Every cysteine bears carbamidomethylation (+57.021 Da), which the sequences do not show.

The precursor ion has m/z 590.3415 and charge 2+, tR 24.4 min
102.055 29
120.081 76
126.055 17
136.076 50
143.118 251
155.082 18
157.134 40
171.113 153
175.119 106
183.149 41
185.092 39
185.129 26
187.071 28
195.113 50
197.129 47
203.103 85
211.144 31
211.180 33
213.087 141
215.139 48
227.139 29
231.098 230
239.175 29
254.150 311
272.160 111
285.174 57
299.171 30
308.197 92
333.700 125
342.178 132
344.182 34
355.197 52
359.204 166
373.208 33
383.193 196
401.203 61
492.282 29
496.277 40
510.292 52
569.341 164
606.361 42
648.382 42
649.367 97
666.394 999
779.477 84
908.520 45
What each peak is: 666.394 (y6), 254.150 (b3-H2O), 143.118 (a2), 231.098 (int(TE)), 383.193 (b4-H2O), 359.204 (y3), 569.341 (y5), 171.113 (b2), 213.087 (int(TE-H2O)), 342.178 (y3-NH3), 333.700 (y6²⁺), 272.160 (b3), 175.119 (y1), 649.367 (y6-NH3), 308.197 (int(IPP)), 203.103 (int(TE-CO)), 779.477 (y7), 401.203 (b4), 285.174 (y5²⁺), 195.113 (int(PP)), 215.139 (int(LT)), 197.129 (int(LT-H2O)), 908.520 (y8), 648.382 (y6-H2O), 183.149 (int(IP-CO)), 496.277 (b5-H2O), 185.092 (int(PS)), 344.182 (int(LTE)), 373.208 (a4), 211.144 (int(IP)), 102.055 (imm(E)), 492.282 (int(PPIPS))
Top candidate: GLTEIPPIPSR
Conf.: very strong, 99%
Elemental formula: C53H90N14O16; Calculated monoisotopic mass: 1178.6659 Da; Matched intensity: 89%; Bond coverage: 7 of 10; From protein: Keratocan (Kera, O35367); Location: 63-73; Order not fixed by the main ion series: G1-L2, P7-I8, P9-S10

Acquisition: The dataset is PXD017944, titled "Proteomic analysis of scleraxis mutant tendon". The sample was obtained from Mus musculus. The study asks how the tendon lineage factor scleraxis modulates tendon cell activity during growth. Plantaris tendons from wild type and scleraxis mutant mice were collected after 7 and 14 days of mechanical overload (n=4 per group) and analysed by label-free proteomics. Sample details: material: plantaris tendon; genotype: scleraxis mutant; treatment: mechanical overload; time: 14 days overload; extract: 4 M guanidine-HCl soluble fraction. The proteins had been digested by trypsin. Instrument for these spectra: Q Exactive.